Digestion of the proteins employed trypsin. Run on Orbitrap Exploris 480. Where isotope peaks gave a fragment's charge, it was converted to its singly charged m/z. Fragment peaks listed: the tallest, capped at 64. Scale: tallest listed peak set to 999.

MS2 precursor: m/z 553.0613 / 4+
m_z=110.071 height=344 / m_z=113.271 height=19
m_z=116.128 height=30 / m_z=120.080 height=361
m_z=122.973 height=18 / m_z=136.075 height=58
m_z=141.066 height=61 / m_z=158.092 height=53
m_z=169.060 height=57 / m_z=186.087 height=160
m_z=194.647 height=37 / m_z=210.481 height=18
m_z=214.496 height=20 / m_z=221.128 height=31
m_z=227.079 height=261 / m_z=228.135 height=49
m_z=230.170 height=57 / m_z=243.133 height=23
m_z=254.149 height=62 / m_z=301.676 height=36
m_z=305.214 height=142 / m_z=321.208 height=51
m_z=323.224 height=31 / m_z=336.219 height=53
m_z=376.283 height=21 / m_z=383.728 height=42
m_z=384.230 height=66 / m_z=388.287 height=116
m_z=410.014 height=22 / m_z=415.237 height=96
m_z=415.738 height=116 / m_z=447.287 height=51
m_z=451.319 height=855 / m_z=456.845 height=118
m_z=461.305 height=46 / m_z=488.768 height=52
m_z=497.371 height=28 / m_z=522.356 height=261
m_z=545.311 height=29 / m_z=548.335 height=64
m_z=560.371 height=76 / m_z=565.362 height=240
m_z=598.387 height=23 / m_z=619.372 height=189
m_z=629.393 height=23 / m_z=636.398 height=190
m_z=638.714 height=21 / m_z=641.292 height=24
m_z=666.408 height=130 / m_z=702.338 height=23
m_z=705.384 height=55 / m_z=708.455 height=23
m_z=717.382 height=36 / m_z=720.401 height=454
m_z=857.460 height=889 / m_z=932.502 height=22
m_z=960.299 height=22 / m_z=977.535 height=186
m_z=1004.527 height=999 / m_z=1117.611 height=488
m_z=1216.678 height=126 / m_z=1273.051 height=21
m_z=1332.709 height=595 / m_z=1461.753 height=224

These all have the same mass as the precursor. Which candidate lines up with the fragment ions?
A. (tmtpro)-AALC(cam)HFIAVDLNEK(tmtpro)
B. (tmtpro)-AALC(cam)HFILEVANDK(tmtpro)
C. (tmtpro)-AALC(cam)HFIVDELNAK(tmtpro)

Candidate C. Count the b and y ions that match: 7 for A, 7 for B and 10 for C.

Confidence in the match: very high
Ion assignments: imm H = 110.071, imm F = 120.080, internal NA-CO = 158.092, internal NA = 186.087, internal LN = 228.135, internal EL = 243.133, whole tag = 305.214, b(2) = 447.287, y(1) = 451.319, y(6)-NH3 2+ = 488.768, y(2) = 522.356, b(3) = 560.371, y(3)-NH3 = 619.372, y(3) = 636.398, b(4) = 720.401, b(5) = 857.460, b(6) = 1004.527, b(7) = 1117.611, b(8) = 1216.678